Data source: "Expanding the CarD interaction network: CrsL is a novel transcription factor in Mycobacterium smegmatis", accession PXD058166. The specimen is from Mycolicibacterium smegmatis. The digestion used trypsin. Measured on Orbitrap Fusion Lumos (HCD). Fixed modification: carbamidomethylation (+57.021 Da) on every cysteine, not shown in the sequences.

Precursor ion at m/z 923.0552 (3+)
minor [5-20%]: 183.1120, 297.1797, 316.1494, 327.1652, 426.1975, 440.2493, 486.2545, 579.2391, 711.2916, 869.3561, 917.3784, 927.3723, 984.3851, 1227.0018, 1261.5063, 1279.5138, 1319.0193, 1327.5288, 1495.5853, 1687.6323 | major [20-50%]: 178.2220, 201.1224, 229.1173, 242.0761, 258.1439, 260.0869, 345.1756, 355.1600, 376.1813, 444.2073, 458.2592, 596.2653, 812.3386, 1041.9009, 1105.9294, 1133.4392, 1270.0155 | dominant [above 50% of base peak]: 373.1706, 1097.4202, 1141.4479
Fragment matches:
* 201.1224 = a(2)
* 229.1173 = b(2)
* 242.0761 = int(DSG-H2O)
* 258.1439 = int(SGL)
* 260.0869 = int(DSG)
* 316.1494 = b(3)
* 345.1756 = a(4)
* 355.1600 = b(4)-H2O
* 373.1706 = b(4)
* 376.1813 = y(3)
* 458.2592 = a(5)
* 486.2545 = b(5)
* 579.2391 = y(5)-NH3
* 596.2653 = y(5)
* 711.2916 = y(6)
* 812.3386 = y(7)
* 869.3561 = y(15)++
* 917.3784 = precursor-NH3+++
* 927.3723 = y(8)
* 984.3851 = y(17)++
* 1041.9009 = y(18)++
* 1097.4202 = y(19)-NH3++
* 1105.9294 = y(19)++
* 1141.4479 = y(20)++
* 1261.5063 = y(11)-H2O
* 1270.0155 = y(23)++
* 1279.5138 = y(11)
* 1319.0193 = y(24)-NH3++
* 1327.5288 = y(24)++
* 1495.5853 = y(13)
First choice: IDSGLAQDDDELSEHTNDTDGYKND [confident, 99%]
Modifications: none | Elemental formula: C111H167N31O52 | Theoretical neutral mass: 2766.1376 Da | Mass error: +2.2 ppm | Matched intensity: 83% | Cleavages seen: 16 of 24 | Taxon: Mycolicibacterium smegmatis